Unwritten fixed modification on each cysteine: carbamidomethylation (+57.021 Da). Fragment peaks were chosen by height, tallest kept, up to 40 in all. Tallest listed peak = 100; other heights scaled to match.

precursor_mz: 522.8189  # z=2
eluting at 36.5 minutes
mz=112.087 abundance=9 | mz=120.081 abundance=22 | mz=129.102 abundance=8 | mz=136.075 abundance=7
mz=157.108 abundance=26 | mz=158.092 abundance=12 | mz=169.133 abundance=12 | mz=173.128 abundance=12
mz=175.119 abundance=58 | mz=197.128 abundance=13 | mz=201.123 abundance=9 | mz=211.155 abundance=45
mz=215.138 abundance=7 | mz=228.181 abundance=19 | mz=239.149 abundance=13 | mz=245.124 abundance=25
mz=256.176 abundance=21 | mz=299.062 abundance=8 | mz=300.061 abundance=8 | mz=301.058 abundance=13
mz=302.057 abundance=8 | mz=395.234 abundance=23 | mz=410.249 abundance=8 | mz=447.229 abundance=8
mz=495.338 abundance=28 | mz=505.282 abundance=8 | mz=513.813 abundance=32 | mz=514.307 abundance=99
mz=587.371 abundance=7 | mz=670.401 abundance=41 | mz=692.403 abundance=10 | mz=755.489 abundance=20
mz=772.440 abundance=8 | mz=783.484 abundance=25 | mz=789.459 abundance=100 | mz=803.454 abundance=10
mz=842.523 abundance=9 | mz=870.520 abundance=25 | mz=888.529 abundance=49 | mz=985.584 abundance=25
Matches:
1. RVPGIFISR: very strong, 99%
Monoisotopic mass: 1043.6240 Da
Precursor mass error: -0.7 ppm
Cleavages seen: 7 of 8
Protein: Partitioning defective 6 homolog alpha (PARD6A, Q9NPB6)
Residues: 188-196
Organism: Homo sapiens
Residues the ladder does not order: I5-F6
Assignments: 175.12 -> y(1) | 692.40 -> y(6) | 789.46 -> y(7) | 395.23 -> y(7)^2 | 888.53 -> y(8) | 256.18 -> b(2) | 410.25 -> b(4) | 670.40 -> b(6) | 783.48 -> b(7) | 870.52 -> b(8) | 157.11 -> y(1)-H2O | 158.09 -> y(1)-NH3 | 245.12 -> y(2)-NH3 | 772.44 -> y(7)-NH3 | 239.15 -> b(2)-NH3 | 228.18 -> a(2) | 755.49 -> a(7) | 842.52 -> a(8) | 513.81 -> parent-H2O^2 | 514.31 -> parent-NH3^2 | 169.13 -> internal VP-CO | 173.13 -> internal IS-CO | 197.13 -> internal VP | 201.12 -> internal IS | 112.09 -> imm. R-NH3 | 120.08 -> imm. F

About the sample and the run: The sample was obtained from Homo sapiens. Tandem mass spectra were obtained by HCD.